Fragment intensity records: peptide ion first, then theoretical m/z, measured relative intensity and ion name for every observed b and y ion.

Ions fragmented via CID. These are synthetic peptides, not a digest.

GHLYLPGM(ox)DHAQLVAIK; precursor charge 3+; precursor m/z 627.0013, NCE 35
195.088 168 b2+
260.197 15 y2+
272.197 3 y5++
308.172 215 b3+
331.234 33 y3+
336.226 1 y6++
341.190 3 b6++
430.302 13 y4+
440.274 49 y8++
443.218 22 b8++
471.235 70 b4+
497.788 10 y9++
543.386 26 y5+
569.261 27 b10++
571.305 8 y10++
584.319 169 b5+
599.816 50 y11++
604.779 13 b11++
648.342 903 y12++
668.809 17 b12++
671.445 22 y6+
681.372 5 b6+
704.884 325 y13++
725.351 43 b13++
738.393 6 b7+
742.482 42 y7+
774.885 51 b14++
786.416 799 y14++
810.404 205 b15++
842.958 999 y15++
866.946 79 b16++
879.541 25 y8+
885.429 4 b8+
911.488 2 y16++
994.568 19 y9+
1000.456 11 b9+
1137.515 1 b10+
1141.603 3 y10+
1198.625 8 y11+
1208.552 1 b11+
1295.678 43 y12+
1408.762 1 y13+

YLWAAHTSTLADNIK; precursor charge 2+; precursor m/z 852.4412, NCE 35
260.197 34 y2+
277.155 43 b2+
374.240 71 y3+
422.211 8 b7++
431.237 7 y8++
463.234 119 b3+
481.761 14 y9++
489.267 102 y4+
516.251 35 b9++
534.271 113 b4+
550.291 51 y10++
560.304 109 y5+
585.809 21 y11++
605.308 100 b5+
608.311 41 b11++
621.328 70 y12++
673.388 50 y6+
714.367 490 y13++
722.846 59 b13++
742.367 160 b6+
770.910 48 y14++
774.436 73 y7+
779.388 60 b14++
843.415 999 b7+
861.468 112 y8+
930.447 52 b8+
962.515 279 y9+
1031.495 28 b9+
1099.574 372 y10+
1144.579 52 b10+
1170.611 211 y11+
1215.616 165 b11+
1241.648 150 y12+
1330.643 92 b12+
1427.728 36 y13+
1444.686 46 b13+
1540.812 8 y14+
1557.770 44 b14+

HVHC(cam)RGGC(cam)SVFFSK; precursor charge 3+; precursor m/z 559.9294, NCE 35
191.110 3 y3++
234.145 34 y2+
237.135 113 b2+
264.644 1 y4++
314.179 6 y5++
345.666 13 b5++
374.177 10 b6++
374.194 10 b3+
381.213 26 y3+
402.688 11 b7++
437.710 17 y7++
466.221 5 y8++
482.703 41 b8++
494.731 33 y9++
526.219 38 b9++
528.282 118 y4+
534.224 29 b4+
572.782 9 y10++
575.753 57 b10++
627.350 12 y5+
649.287 150 b11++
652.797 66 y11++
690.325 7 b5+
714.382 31 y6+
721.327 999 y12++
722.822 225 b12++
747.347 15 b6+
766.338 97 b13++
770.861 185 y13++
804.368 17 b7+
874.413 8 y7+
931.434 4 y8+
964.399 5 b8+
988.456 14 y9+
1144.557 1 y10+
1150.499 3 b10+
1297.568 1 b11+
1304.587 1 y11+

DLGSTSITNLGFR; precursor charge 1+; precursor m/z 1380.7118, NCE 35
474.219 2 b5+
492.293 13 y4+
561.251 3 b6+
606.336 10 y5+
674.336 4 b7+
707.383 11 y6+
775.383 3 b8+
820.468 16 y7+
889.426 10 b9+
907.500 27 y8+
1002.510 17 b10+
1008.547 19 y9+
1059.532 4 b11+
1095.579 14 y10+
1152.601 38 y11+
1206.600 4 b12+
1265.685 999 y12+

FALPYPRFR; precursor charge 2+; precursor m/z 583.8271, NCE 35
175.119 52 y1+
219.113 248 b2+
288.174 69 y4++
322.187 53 y2+
332.197 42 b3+
369.706 20 y5++
418.232 999 y6++
423.237 5 b7++
429.250 12 b4+
474.774 424 y7++
478.288 15 y3+
510.293 101 y8++
575.341 312 y4+
592.313 8 b5+
689.366 5 b6+
738.405 56 y5+
835.457 508 y6+
845.467 46 b7+
948.541 27 y7+
992.535 78 b8+
1019.578 7 y8+

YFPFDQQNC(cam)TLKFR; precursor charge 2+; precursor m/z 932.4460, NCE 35
311.139 4 b2+
322.187 20 y2+
408.192 10 b3+
450.282 31 y3+
555.260 4 b4+
563.366 11 y4+
597.806 35 y9++
655.320 42 y10++
664.414 14 y5+
670.287 26 b5+
728.854 11 y11++
777.380 999 y12++
798.346 9 b6+
824.445 24 y6+
845.390 5 b13++
850.914 24 y13++
938.488 25 y7+
1040.447 2 b8+
1066.546 25 y8+
1194.605 87 y9+
1200.478 5 b9+
1301.526 2 b10+
1309.632 25 y10+
1414.610 6 b11+
1456.700 13 y11+
1542.705 5 b12+
1553.753 34 y12+
1689.773 10 b13+
1700.821 1 y13+

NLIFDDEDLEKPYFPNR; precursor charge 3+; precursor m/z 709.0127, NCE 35
228.134 32 b2+
267.145 1 y4++
341.218 107 b3+
348.677 1 y5++
386.215 6 y3+
397.203 13 y6++
461.251 15 y7++
488.287 10 b4+
525.772 3 y8++
533.283 6 y4+
582.314 8 y9++
603.314 6 b5+
639.828 7 y10++
666.820 5 b11++
696.346 7 y5+
704.349 1 y11++
715.346 1 b12++
718.341 2 b6+
761.862 30 y12++
793.399 29 y6+
819.376 110 y13++
847.383 1 b7+
892.910 999 y14++
918.938 2 b15++
921.494 4 y7+
949.452 781 y15++
962.410 1 b8+
975.960 2 b16++
1005.994 1 y16++
1050.537 1 y8+
1075.494 3 b9+
1163.621 1 y9+
1204.537 10 b10+
1332.632 6 b11+
1637.744 1 y13+

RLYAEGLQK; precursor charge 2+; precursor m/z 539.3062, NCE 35
223.142 9 y4++
270.192 38 b2+
275.171 120 y2+
317.171 29 b5++
345.682 71 b6++
388.255 71 y3+
402.224 51 b7++
433.256 68 b3+
445.277 492 y4+
466.253 20 b8++
504.293 144 b4+
574.320 38 y5+
633.336 608 b5+
645.357 51 y6+
690.357 579 b6+
803.441 999 b7+
808.420 55 y7+
921.504 81 y8+
931.500 893 b8+